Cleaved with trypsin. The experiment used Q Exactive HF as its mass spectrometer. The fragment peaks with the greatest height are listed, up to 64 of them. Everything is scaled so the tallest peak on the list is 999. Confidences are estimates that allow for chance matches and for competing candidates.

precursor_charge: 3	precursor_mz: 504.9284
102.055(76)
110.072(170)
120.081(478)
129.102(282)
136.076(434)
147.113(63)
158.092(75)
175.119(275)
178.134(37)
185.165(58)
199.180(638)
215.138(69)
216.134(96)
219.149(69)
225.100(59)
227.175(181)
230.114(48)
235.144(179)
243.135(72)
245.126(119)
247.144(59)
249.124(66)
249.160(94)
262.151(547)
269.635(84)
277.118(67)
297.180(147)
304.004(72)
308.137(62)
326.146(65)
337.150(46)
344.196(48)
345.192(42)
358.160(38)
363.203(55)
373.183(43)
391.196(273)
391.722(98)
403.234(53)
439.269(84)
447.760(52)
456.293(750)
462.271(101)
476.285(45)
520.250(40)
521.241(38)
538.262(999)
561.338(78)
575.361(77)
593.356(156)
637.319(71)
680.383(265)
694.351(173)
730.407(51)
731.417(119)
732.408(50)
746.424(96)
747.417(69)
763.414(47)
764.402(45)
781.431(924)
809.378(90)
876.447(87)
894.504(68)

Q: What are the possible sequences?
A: SKFVLEDGVFESR 99%

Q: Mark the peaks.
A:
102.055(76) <imm. E>
110.072(170) <unknown>
120.081(478) <imm. F>
129.102(282) <unknown>
136.076(434) <unknown>
147.113(63) <unknown>
158.092(75) <y1-NH3>
175.119(275) <y1>
178.134(37) <unknown>
185.165(58) <unknown>
199.180(638) <unknown>
215.138(69) <unknown>
216.134(96) <b2>
219.149(69) <unknown>
225.100(59) <unknown>
227.175(181) <unknown>
230.114(48) <unknown>
235.144(179) <unknown>
243.135(72) <unknown>
245.126(119) <y2-NH3>
247.144(59) <unknown>
249.124(66) <unknown>
249.160(94) <unknown>
262.151(547) <y2>
269.635(84) <y4(2+)>
277.118(67) <unknown>
297.180(147) <unknown>
304.004(72) <unknown>
308.137(62) <unknown>
326.146(65) <unknown>
337.150(46) <unknown>
344.196(48) <unknown>
345.192(42) <b3-H2O>
358.160(38) <internal-LED>
363.203(55) <b3>
373.183(43) <y3-H2O>
391.196(273) <y3>
391.722(98) <unknown>
403.234(53) <unknown>
439.269(84) <unknown>
447.760(52) <unknown>
456.293(750) <unknown>
462.271(101) <b4>
476.285(45) <unknown>
520.250(40) <y4-H2O>
521.241(38) <y4-NH3>
538.262(999) <y4>
561.338(78) <unknown>
575.361(77) <b5>
593.356(156) <unknown>
637.319(71) <unknown>
680.383(265) <unknown>
694.351(173) <y6>
730.407(51) <unknown>
731.417(119) <unknown>
732.408(50) <unknown>
746.424(96) <unknown>
747.417(69) <unknown>
763.414(47) <unknown>
764.402(45) <unknown>
781.431(924) <unknown>
809.378(90) <y7>
876.447(87) <b8>
894.504(68) <unknown>

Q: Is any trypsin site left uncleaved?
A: Missed sites: 1, after K2.

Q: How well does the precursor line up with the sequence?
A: The calculated m/z equals 504.9279; accordingly, the error equals +0.9 ppm.

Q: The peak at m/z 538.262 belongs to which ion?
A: m/z 538.262, ion y4, the last 4 residues (FESR), charge 1+.